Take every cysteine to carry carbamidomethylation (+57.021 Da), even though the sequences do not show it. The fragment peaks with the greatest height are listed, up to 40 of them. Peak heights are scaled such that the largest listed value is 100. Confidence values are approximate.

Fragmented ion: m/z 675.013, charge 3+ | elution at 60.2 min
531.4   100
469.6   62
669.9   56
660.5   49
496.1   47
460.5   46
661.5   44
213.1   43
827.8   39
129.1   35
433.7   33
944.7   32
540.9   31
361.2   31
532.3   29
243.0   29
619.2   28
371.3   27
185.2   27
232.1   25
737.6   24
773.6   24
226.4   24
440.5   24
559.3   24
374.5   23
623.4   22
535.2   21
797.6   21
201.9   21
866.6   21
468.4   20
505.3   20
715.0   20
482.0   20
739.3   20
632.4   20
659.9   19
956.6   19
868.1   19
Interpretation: TGTHVGALEAAAGNLEAVEGR (confidence 99%)
Calculated mass: 2022.0130 Da
Explained intensity: 41%
Bonds covered: 10 of 20
From protein: Apolipoprotein A1/A4/E (KEC54_25680, A0AAX3WDI4)
Location: 2372-2392
Protein's organism: Methylorubrum extorquens
Order not shown by the fragments: T1-L8, G13-N14, G20-R21
Identified fragments: y2 = 232.1, y3 = 361.2, y4 = 460.5, a5 = 468.4, b10^2 = 469.6, b11-H2O^2 or b5 = 496.1, y5 = 531.4, y5 iso1 = 532.3, y6 = 660.5, b8 = 737.6, y7 = 773.6, b9 = 866.6, y9 = 944.7

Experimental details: The sample comes from Methylorubrum extorquens PA1. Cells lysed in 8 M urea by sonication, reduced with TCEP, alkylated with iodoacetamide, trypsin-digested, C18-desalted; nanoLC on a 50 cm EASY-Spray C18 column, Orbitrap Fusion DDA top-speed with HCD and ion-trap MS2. The sample: strain: PA1; material: bacterial cells. Protein digestion was performed with trypsin. Mass spectrometer Orbitrap Fusion, fragmentation HCD. Fragment masses are of low resolution, good to about 0.5 m/z.